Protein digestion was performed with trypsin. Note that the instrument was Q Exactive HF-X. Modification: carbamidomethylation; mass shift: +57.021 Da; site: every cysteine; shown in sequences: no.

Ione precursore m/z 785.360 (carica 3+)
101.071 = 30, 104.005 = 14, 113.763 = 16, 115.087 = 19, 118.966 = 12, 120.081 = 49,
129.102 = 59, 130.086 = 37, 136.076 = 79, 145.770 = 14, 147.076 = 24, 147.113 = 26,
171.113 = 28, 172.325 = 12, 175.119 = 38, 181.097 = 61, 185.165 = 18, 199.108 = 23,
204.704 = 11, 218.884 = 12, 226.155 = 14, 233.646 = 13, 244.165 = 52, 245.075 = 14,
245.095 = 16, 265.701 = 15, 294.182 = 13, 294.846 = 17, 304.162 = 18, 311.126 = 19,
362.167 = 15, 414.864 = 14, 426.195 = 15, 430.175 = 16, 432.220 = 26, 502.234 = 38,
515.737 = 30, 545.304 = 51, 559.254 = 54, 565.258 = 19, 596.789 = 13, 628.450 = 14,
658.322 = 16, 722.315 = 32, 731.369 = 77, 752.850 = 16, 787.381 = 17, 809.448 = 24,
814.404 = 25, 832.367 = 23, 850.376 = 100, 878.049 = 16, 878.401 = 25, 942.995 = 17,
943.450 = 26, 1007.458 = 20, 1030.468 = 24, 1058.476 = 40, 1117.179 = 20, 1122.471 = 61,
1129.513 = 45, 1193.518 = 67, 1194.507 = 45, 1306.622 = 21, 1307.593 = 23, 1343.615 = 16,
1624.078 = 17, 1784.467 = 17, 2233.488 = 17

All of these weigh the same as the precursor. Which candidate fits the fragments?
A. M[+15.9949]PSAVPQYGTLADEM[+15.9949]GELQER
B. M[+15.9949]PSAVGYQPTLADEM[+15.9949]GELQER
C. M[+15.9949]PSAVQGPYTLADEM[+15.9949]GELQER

Option: B; peptide: M[+15.9949]PSAVGYQPTLADEM[+15.9949]GELQER. The b and y ions that match come to 11 for A, 14 for B and 11 for C.

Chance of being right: 99%
Fragment assignments:
101.07,imm. Q
136.08,imm. Y
175.12,y(1)
181.10,b(2)-64
245.10,b(2)
304.16,y(2)
432.22,y(3)
502.23,b(5)
545.30,y(4)
559.25,b(6)
658.32,b(7)-64
722.32,b(7)
731.37,y(6)
752.85,y(13)^2
814.40,y(7)-64
832.37,b(8)-18
850.38,b(8)
878.40,y(7)
943.45,y(8)-64
1030.47,b(10)-18
1058.48,y(9)-64
1122.47,y(9)
1129.51,y(10)-64
1193.52,y(10)